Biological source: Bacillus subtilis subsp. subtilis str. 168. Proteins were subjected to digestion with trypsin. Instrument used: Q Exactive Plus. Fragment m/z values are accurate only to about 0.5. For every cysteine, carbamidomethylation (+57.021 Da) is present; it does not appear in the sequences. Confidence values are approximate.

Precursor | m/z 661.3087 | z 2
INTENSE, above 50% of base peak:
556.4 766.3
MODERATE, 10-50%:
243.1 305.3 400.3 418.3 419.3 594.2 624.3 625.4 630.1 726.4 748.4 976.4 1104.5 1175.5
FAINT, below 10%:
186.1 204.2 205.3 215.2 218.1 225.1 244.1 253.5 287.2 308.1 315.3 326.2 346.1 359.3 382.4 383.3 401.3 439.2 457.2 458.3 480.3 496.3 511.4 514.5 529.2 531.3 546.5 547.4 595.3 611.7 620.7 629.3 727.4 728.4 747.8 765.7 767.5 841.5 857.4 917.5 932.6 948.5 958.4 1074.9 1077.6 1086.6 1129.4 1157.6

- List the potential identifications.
  MGFEEATPIQAQ (firm, 99%)

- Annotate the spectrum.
  y2	218.1
a3	308.1
y3	346.1
y5	556.4
b5	594.2
b5 isotope	595.3
b7-H2O	748.4
b7	766.3
y8	857.4
a9	948.5
b9-H2O	958.4
b9	976.4
b10-H2O	1086.6
b10	1104.5
b11-H2O	1157.6
b11	1175.5

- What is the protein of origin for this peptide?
  DEAD-box ATP-dependent RNA helicase CshA (cshA, P96614), residues 21 to 32.

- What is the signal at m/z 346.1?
  m/z 346.1 is identified as y3, representing the last 3 residues (QAQ), charge 1+.

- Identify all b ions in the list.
  b5, b7, b9, b10 and b11.

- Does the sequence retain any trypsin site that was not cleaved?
  It has none.